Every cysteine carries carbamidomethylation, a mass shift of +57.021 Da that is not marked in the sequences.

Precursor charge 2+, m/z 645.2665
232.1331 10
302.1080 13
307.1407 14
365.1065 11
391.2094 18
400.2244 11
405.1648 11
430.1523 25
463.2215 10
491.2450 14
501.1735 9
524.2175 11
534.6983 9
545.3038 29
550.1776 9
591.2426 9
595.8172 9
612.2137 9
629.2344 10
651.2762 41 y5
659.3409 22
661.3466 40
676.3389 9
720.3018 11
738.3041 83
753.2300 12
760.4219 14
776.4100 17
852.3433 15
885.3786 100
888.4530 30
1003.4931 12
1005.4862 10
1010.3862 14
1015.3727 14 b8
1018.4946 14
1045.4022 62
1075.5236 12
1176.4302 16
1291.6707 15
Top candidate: FLMSCSECQK (55%) or something unlisted (45%)

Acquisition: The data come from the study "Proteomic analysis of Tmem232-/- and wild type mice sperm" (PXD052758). Material from Mus musculus was analysed. Digestion protease: trypsin. The instrument in this experiment was timsTOF Pro. Fragment peaks have been charge-reduced to 1+ wherever their charge could be determined.